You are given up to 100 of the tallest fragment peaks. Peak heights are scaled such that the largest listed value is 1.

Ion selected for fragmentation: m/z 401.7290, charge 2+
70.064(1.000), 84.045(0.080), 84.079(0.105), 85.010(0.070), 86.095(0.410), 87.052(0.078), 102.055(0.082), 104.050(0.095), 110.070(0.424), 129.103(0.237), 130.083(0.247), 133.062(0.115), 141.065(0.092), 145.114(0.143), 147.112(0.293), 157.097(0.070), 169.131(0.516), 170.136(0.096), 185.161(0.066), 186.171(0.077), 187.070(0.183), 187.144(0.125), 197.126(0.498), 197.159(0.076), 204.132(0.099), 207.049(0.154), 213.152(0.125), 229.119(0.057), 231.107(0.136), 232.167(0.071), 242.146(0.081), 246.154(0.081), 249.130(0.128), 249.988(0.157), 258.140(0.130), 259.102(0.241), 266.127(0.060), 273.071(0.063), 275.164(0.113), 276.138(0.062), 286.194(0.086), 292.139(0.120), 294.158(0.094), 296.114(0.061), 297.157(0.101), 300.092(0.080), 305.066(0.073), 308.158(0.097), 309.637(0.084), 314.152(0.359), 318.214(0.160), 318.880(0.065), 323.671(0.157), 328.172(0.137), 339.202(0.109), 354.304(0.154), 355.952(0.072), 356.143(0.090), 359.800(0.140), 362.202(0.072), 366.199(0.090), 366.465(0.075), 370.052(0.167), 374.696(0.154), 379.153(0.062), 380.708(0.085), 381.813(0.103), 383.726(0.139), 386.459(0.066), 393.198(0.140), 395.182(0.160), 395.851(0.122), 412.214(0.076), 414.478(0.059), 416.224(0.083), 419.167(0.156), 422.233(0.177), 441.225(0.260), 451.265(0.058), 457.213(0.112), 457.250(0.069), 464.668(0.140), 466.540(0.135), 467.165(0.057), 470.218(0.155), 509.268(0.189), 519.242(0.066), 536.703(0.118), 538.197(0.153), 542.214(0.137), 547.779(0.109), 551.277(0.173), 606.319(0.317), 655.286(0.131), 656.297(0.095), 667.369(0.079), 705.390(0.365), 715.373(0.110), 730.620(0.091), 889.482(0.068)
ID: PVGTGPFK
Estimated confidence: 0.95
Other contenders: none found
Modifications: none | Chemical formula: C38H59N9O10 | Error: +6.2 ppm | Cleavages seen: 5 of 7 | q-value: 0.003
Assigned peaks: 147.112 is y1 | 606.319 is y6 | 705.390 is y7 | 197.126 is b2 | 412.214 is b5 | 509.268 is b6 | 130.083 is y1-NH3 | 169.131 is a2 | 258.140 is int(VGT) | 70.064 is immonium P | 84.079 is immonium K-NH3 | 170.136 is a2 M+1

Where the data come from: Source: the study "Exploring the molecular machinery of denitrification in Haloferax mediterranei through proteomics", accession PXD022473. The origin of the sample is Haloferax mediterranei ATCC 33500. The sample: strain: R-4 (ATCC 33500); material: membrane fraction (detergent micelles); genotype: wild type; treatment: anaerobic with 50 mM nitrate (denitrifying); time: 6 days anaerobic incubation; medium: 20% salt water with 0.5% yeast extract; extract: Triton X-100 solubilised membrane proteins; method: reversed-phase peptide LC, positive ESI QTOF, Auto MS/MS. Protease for the digest: trypsin. Fragmentation = CID.